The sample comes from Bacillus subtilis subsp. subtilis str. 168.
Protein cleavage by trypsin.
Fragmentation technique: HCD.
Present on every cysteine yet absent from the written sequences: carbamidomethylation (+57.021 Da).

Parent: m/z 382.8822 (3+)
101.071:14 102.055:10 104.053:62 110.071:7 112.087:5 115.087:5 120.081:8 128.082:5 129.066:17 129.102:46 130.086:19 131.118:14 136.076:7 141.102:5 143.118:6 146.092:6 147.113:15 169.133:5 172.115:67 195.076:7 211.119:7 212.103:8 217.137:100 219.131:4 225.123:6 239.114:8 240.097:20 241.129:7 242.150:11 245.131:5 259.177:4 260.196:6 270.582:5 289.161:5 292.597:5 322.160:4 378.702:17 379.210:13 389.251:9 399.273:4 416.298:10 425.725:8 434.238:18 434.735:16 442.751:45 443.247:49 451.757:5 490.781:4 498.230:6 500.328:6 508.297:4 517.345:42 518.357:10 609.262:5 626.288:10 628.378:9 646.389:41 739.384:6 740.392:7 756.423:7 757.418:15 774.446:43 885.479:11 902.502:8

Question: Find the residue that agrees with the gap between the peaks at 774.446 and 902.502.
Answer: It works out to 128.056, which fits glutamine (Q) (residue mass 128.059).

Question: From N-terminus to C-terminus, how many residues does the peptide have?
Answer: Residue count: 9.

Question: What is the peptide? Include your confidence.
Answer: MIQQETRLK (prob. 99%)

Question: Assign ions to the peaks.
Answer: 217.14 a2 | 104.05 imm M | 443.25 y7-NH3²⁺ | 129.10 y1-H2O | 442.75 y7-H2O²⁺ | 774.45 y6 | 517.35 y4 | 646.39 y5 | 130.09 y1-NH3 | 147.11 y1 | 757.42 y6-NH3 | 101.07 imm Q | 379.21 y6-NH3²⁺ | 242.15 internal-IQ | 885.48 y7-NH3 | 102.06 imm E | 416.30 y3 | 628.38 y5-H2O | 902.50 y7 | 260.20 y2 | 112.09 imm R-NH3 | 451.76 y7²⁺ | 245.13 b2 | 259.18 y4²⁺ | 399.27 y3-NH3 | 508.30 y8²⁺

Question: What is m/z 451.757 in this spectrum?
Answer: The ion y7²⁺ gives the peak at m/z 451.757; it corresponds to the last 7 residues (QQETRLK), charge 2+.

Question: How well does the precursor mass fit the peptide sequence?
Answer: The calculated value is m/z 382.8815, and the resulting error is +1.8 ppm.

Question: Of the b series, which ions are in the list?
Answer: b2.